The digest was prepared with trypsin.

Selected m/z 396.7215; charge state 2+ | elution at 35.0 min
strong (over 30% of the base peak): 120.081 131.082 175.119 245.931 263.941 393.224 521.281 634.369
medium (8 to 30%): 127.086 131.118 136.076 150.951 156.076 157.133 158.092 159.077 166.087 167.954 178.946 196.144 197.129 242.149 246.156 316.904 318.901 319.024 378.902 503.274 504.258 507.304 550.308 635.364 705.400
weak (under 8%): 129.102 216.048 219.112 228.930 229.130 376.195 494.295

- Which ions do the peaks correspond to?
  175.119 y1; 246.156 y2; 393.224 y3; 521.281 y4; 634.369 y5; 705.400 y6; 159.077 b2; 158.092 y1-NH3; 229.130 y2-NH3; 376.195 y3-NH3; 503.274 y4-H2O; 504.258 y4-NH3; 131.082 a2; 219.112 int. FA; 242.149 int. IQ; 120.081 immonium F

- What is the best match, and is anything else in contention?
  SAIQFAR
Match probability: 0.99
Next best: none found

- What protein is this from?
  Trimethylguanosine synthase (PTSG_03761, F2U5A8, Salpingoeca rosetta), residues 645 to 651; the same sequence is also encoded elsewhere (other genes: 1).